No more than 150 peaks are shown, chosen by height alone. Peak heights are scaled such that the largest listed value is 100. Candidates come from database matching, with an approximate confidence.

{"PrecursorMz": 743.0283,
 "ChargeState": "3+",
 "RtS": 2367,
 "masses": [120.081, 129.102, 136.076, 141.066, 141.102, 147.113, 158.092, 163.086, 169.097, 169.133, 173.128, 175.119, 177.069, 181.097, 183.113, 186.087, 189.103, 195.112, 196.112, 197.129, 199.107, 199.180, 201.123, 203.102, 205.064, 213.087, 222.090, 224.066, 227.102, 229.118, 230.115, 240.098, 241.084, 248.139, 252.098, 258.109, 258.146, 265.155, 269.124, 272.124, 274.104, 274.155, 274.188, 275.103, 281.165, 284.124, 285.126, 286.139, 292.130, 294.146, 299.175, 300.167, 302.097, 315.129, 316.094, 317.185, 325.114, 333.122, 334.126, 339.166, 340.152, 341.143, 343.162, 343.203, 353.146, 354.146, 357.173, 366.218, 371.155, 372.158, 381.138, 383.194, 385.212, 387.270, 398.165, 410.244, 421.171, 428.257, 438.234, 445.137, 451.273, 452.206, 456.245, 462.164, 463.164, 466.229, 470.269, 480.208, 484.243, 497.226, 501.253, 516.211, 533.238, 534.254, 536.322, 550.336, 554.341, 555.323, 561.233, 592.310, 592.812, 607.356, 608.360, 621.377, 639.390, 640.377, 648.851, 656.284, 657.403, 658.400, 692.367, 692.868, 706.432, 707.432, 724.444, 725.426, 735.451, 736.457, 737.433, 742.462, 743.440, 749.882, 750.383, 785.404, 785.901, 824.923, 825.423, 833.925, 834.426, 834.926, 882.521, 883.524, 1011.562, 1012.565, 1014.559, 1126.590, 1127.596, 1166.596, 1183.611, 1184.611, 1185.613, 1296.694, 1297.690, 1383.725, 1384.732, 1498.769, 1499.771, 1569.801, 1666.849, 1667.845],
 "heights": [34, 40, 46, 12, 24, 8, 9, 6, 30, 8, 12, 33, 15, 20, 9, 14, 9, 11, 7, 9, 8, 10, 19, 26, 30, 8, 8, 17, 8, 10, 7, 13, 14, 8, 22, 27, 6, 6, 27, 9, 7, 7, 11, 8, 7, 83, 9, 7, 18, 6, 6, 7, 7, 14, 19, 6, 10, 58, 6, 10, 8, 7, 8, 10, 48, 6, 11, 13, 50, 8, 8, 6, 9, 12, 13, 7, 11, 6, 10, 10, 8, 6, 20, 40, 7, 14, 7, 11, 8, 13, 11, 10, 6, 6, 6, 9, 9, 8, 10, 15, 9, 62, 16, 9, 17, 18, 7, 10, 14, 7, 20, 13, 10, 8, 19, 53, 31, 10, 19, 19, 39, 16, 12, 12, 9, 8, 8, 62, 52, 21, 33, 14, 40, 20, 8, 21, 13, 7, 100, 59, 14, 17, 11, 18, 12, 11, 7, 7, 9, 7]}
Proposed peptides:
1. M(ox)GQEVPADSIGDEFKGYIVR [very high]
Molecular formula: C97H151N25O33S
Calculated mass: 2226.0627 Da
Error: +0.2 ppm
Fragment annotation:
175.119  y1
274.188  y2
387.270  y3
550.336  y4
607.356  y5
735.451  y6
882.521  y7
1011.562  y8
1126.590  y9
1183.611  y10
592.310  y10 2+
1296.694  y11
648.851  y11 2+
1383.725  y12
692.367  y12 2+
749.882  y13 2+
1569.801  y14
785.404  y14 2+
1666.849  y15
833.925  y15 2+
205.064  b2
333.122  b3
462.164  b4
561.233  b5
158.092  y1-NH3
824.923  y15-H2O 2+
141.066  b2-CH4SO
269.124  b3-CH4SO
316.094  b3-NH3
398.165  b4-CH4SO
445.137  b4-NH3
177.069  a2
533.238  a5
141.102  int. PA-CO
169.097  int. PA
169.133  int. VP-CO
173.128  int. SI-CO
183.113  int. SI-H2O
186.087  int. GQ
197.129  int. VP
201.123  int. SI
229.118  int. EV
230.115  int. QE-CO
240.098  int. QE-H2O
258.109  int. QE
258.146  int. SIG
274.104  int. ADS
284.124  int. PAD
286.139  int. IGD
302.097  int. GDE
315.129  int. GQE
371.155  int. PADS
383.194  int. VPAD
484.243  int. PADSI
120.081  imm. F
136.076  imm. Y
285.126  int. PAD isotope
334.126  b3 isotope
372.158  int. PADS isotope
463.164  b4 isotope
592.812  y10 2+ isotope
608.360  y5 isotope
692.868  y12 2+ isotope
736.457  y6 isotope
750.383  y13 2+ isotope
785.901  y14 2+ isotope
825.423  y15-H2O 2+ isotope
834.426  y15 2+ isotope
834.926  y15 2+ 2nd isotope
883.524  y7 isotope
1012.565  y8 isotope
1127.596  y9 isotope
1184.611  y10 isotope
1185.613  y10 2nd isotope
1297.690  y11 isotope
1384.732  y12 isotope
1667.845  y15 isotope

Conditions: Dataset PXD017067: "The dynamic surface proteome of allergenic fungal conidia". Sample details: organism: Alternaria alternata; material: resting conidia. Enzymatic digestion was performed using trypsin. Note that the instrument was Q Exactive.